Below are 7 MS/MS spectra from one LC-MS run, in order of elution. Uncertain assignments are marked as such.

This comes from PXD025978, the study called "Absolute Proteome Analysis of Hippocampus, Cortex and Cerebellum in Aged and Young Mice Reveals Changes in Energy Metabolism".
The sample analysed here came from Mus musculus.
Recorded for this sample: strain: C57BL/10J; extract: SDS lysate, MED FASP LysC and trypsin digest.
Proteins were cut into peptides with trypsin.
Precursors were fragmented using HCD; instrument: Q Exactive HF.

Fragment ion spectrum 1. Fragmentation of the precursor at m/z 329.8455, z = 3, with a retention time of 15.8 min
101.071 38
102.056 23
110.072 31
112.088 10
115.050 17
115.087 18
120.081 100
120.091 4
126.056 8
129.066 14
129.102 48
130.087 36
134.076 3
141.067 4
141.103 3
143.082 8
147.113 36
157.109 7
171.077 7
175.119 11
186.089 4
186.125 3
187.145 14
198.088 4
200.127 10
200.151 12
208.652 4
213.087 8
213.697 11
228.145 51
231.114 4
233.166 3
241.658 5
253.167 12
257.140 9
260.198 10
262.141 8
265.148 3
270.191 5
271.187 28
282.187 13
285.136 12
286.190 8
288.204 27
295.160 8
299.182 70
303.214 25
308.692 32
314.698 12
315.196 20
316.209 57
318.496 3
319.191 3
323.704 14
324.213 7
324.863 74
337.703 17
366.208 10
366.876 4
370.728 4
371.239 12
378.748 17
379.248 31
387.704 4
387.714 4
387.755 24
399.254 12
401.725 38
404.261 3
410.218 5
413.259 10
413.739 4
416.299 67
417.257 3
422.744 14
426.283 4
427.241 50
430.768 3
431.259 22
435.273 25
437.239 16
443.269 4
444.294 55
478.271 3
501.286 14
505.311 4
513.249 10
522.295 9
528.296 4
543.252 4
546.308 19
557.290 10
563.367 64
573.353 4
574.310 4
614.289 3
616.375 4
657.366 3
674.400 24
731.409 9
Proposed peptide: GGAADARELK
ID confidence: 80%
Next best: another sequence or form, probability 20%
Fragment matches: imm(E) 102.056 | imm(R-NH3) 112.088 | b2 115.050 | y1-H2O 129.102 | y1-NH3 130.087 | y1 147.113 | b3 186.089 | y2 260.198 | y5^2 308.692 | y6^2 366.208 | y7^2 401.725 | y8^2 437.239 | y5 616.375 | y6 731.409

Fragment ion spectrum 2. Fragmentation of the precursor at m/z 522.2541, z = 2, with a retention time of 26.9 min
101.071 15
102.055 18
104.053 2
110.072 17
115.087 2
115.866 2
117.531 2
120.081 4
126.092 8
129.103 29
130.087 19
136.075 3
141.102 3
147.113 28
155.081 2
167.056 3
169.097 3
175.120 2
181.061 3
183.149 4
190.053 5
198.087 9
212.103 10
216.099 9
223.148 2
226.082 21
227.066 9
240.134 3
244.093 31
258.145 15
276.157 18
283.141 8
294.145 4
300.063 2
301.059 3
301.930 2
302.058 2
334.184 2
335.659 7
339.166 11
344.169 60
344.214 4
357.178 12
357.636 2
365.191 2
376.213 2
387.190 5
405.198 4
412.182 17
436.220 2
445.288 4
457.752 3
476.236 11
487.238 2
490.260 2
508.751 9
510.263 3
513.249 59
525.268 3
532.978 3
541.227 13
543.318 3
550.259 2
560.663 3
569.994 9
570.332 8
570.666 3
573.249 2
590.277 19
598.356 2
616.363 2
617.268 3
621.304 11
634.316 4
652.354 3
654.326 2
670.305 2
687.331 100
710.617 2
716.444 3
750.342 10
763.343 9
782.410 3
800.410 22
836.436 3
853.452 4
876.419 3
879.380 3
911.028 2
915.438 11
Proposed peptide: QDLPNAEEK
ID confidence: 99%
Mass error: +0.5 ppm
Protein: Heat shock protein 105 kDa (Hsph1, Q61699)
Position in protein: 186-194
Fragment matches: a1 101.071 | imm(E) 102.055 | y1-H2O 129.103 | y1-NH3 130.087 | y1 147.113 | PN internal 212.103 | a2 216.099 | b2-H2O 226.082 | b2-NH3 227.066 | b2 244.093 | y2-H2O 258.145 | y2 276.157 | PNA internal 283.141 | y6-NH3^2 335.659 | b3-H2O 339.166 | y6^2 344.169 | b3 357.178 | y3-H2O 387.190 | y3 405.198 | PNAE internal 412.182 | b4-H2O 436.220 | y4 476.236 | parent-H2O^2 513.249 | PNAEE internal 541.227 | b5-H2O 550.259 | y5-NH3 573.249 | y5 590.277 | b6-H2O 621.304 | y6-NH3 670.305 | y6 687.331 | b7-H2O 750.342 | y7-H2O 782.410 | y7 800.410 | b8-H2O 879.380 | y8 915.438

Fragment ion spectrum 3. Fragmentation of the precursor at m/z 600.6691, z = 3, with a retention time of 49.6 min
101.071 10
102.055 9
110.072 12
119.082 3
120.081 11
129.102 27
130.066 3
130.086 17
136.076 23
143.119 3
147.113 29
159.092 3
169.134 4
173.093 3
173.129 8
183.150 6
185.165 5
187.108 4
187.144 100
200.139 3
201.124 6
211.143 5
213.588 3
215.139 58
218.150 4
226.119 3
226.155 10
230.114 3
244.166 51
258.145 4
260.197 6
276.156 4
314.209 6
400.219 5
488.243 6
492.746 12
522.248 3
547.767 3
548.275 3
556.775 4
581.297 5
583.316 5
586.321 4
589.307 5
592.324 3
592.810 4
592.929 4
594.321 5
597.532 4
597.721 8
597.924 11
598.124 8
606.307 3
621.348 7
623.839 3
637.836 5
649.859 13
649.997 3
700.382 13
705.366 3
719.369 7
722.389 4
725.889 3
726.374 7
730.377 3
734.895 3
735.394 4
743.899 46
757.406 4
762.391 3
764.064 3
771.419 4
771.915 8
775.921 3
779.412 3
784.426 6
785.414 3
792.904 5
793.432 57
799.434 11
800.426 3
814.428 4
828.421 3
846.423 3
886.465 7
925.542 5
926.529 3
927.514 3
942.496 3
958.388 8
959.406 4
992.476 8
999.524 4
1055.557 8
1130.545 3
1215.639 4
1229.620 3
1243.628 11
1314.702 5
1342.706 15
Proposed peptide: TLVSTGPSSRSPATTLPK
ID confidence: 99%
Mass error: +3.7 ppm
Protein: Microtubule-associated protein 4 (Map4, P27546)
Position in protein: 788-805
Termini: one end was not made by the enzyme
Fragment matches: y1-H2O 129.102 | y1-NH3 130.086 | y1 147.113 | AT internal 173.093 | LP-CO internal 183.150 | VS internal 187.108 | a2 187.144 | LP internal 211.143 | b2 215.139 | y2-H2O 226.155 | y2 244.166 | b3 314.209 | y12^2 621.348 | y13^2 649.859 | y14^2 700.382 | y15-H2O^2 734.895 | y15-H2O^2+i 735.394 | y15^2 743.899 | y16-H2O^2 784.426 | y16^2 793.432 | b11-H2O 1055.557 | a14 1314.702 | b14 1342.706

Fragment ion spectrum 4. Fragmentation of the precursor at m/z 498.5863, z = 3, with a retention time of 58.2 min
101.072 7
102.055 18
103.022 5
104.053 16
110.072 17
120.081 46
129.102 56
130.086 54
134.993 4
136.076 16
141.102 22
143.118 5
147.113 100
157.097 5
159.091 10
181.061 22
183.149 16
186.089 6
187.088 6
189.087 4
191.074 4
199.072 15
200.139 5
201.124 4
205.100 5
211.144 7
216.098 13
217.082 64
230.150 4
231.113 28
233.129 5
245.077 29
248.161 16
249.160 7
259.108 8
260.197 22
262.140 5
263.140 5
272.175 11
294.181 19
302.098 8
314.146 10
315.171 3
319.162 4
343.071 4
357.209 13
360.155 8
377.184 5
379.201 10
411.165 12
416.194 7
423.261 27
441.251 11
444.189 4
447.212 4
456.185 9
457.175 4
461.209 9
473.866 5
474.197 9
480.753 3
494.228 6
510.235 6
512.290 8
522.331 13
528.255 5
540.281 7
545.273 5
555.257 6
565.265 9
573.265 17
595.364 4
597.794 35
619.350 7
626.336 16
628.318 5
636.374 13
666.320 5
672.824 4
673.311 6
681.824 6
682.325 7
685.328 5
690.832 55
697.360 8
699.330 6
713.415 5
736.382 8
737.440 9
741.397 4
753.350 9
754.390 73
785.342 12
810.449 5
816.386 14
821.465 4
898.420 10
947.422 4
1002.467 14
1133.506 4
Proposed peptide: LWDRGLSTADMTK
ID confidence: 99%
Mass error: +1.8 ppm
Protein: Cytosol aminopeptidase (Lap3, Q9CPY7)
Position in protein: 22-34
Termini: one end was not made by the enzyme
Fragment matches: imm(M) 104.053 | y1-H2O 129.102 | y1-NH3 130.086 | y1 147.113 | imm(W) 159.091 | y2-H2O 230.150 | y2 248.161 | a2 272.175 | y3 379.201 | y4 494.228 | y10^2 540.281 | y5 565.265 | y11^2 597.794 | b5 628.318 | y12-H2O^2 681.824 | y12-NH3^2 682.325 | y12^2 690.832 | b6 741.397 | y7 753.350

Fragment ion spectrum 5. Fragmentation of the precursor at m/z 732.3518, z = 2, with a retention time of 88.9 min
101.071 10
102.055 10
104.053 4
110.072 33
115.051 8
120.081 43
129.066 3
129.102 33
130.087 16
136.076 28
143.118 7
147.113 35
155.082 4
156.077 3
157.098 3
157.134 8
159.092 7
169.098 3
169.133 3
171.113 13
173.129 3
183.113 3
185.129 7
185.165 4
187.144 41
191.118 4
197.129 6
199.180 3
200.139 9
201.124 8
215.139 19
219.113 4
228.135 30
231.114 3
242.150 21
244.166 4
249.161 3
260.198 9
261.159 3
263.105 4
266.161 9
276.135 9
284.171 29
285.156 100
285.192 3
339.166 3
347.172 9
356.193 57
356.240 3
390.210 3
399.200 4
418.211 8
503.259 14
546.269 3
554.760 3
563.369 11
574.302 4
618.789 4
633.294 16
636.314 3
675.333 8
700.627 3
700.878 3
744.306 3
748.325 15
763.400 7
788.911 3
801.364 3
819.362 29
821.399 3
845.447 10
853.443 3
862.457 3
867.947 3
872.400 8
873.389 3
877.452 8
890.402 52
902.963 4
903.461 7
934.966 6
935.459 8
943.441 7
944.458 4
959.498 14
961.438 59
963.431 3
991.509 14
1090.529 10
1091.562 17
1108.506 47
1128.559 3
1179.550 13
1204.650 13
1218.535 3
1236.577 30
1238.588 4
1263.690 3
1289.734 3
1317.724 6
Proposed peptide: (carb)-AIGAFAAADSFDHK
ID confidence: 90%
Mass error: +3.4 ppm
Protein: Parvalbumin alpha (Pvalb, P32848)
Position in protein: 15-28
Fragment matches: GA-CO internal 101.071 | imm(H) 110.072 | b1 115.051 | imm(F) 120.081 | GA internal 129.066 | y1-H2O 129.102 | y1-NH3 130.087 | IG-CO internal 143.118 | y1 147.113 | IG internal 171.113 | AF-CO internal 191.118 | a2 200.139 | AF internal 219.113 | b2 228.135 | IGA internal 242.150 | FD internal 263.105 | y2-H2O 266.161 | GAF internal 276.135 | y2 284.171 | b3 285.156 | GAFA internal 347.172 | b4 356.193 | y3 399.200 | b5 503.259 | y4 546.269 | y10^2 554.760 | b6 574.302 | y12^2 618.789 | y5 633.294 | y13^2 675.333 | y6 748.325 | y7-H2O 801.364 | y7 819.362 | y8-H2O 872.400 | y8-NH3 873.389 | y8 890.402 | y9-H2O 943.441 | y9 961.438 | y10 1108.506 | y11 1179.550 | y12-H2O 1218.535 | y12 1236.577

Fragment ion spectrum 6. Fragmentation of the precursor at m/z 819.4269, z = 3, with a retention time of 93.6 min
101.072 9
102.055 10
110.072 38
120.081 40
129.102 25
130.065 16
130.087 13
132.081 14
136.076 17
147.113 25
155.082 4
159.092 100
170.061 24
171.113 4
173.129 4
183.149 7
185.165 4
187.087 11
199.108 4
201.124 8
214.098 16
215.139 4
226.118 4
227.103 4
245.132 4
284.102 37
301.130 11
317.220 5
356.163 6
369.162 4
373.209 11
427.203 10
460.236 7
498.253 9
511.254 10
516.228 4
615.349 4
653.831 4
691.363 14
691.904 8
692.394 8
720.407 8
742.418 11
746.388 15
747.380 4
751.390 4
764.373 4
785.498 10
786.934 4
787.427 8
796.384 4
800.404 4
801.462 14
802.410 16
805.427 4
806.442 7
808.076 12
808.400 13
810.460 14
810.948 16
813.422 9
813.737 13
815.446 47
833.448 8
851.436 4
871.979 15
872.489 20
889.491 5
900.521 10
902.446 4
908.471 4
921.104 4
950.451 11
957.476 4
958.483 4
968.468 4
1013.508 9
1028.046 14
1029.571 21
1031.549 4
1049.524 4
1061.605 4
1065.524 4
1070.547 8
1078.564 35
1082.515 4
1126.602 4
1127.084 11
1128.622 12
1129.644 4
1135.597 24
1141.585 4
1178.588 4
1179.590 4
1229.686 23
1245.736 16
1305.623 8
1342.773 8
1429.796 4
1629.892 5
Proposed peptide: WNTD(-h2o)NTLGTEITVEDQLARGLK
ID confidence: 55%
Next best: WNTDNT(-h2o)LGTEITVEDQLARGLK, probability 30%; another sequence or form, probability 15%
Positional isomers that this scan does not fully resolve.
Protein: Non-selective voltage-gated ion channel VDAC1 (Vdac1, Q60932)
Position in protein: 88-109
Fragment matches for the first candidate: imm(Q) 101.072 | imm(E) 102.055 | y1-H2O 129.102 | y1-NH3 130.087 | y1 147.113 | imm(W) 159.092 | LG internal 171.113 | TV-CO internal 173.129 | TV internal 201.124 | TL internal 215.139 | b2-NH3 284.102 | b2 301.130 | y3 317.220 | TLGT internal 373.209 | y11^2 615.349 | y7 785.498 | y14^2 786.934 | y15-H2O^2 806.442 | parent-H2O^3 813.422 | parent-NH3^3 813.737 | y15^2 815.446 | y16^2 871.979 | y8 900.521 | y19^2 1028.046 | y9 1029.571 | y20^2 1078.564 | y21-NH3^2 1127.084 | y10 1128.622 | y21^2 1135.597 | y11 1229.686 | y12 1342.773 | y15 1629.892

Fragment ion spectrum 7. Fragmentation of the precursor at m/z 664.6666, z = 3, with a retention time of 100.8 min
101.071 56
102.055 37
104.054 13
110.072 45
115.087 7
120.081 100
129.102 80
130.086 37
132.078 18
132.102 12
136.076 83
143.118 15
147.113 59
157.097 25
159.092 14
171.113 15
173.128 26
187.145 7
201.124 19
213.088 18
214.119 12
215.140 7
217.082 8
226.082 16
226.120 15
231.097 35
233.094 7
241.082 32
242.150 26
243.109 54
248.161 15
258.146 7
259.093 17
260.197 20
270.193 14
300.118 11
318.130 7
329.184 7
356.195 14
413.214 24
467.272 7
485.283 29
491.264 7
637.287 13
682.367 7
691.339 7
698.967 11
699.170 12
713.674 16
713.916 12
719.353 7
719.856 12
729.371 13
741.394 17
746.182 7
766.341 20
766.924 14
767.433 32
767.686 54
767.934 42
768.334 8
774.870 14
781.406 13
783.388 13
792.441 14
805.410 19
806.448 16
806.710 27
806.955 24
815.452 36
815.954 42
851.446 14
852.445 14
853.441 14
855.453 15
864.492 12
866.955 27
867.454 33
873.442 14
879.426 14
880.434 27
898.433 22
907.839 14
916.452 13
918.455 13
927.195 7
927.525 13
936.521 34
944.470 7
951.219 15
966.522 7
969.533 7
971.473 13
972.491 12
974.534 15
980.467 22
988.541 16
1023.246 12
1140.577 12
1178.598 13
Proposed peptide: EECPAVRLITLEEEMTK picked at isotope +1
ID confidence: 99%
Protein: Protein disulfide-isomerase (P4hb, P09103)
Position in protein: 312-328
Fragment matches: a1 102.055 | imm(M) 104.054 | y1-H2O 129.102 | y1-NH3 130.086 | y1 147.113 | a2 231.097 | b2-H2O 241.082 | y2 248.161 | b2 259.093 | y5 637.287 | y6 766.341 | y13^2 766.924 | y13^2+i 767.433 | y13^2+2i 767.934 | b7-NH3 768.334 | y14-H2O^2 806.448 | y14-H2O^2+i 806.955 | y14^2 815.452 | y14^2+i 815.954 | y15^2 866.955 | y15^2+i 867.454 | y7 879.426 | b8-H2O 880.434 | b8 898.433 | y8 980.467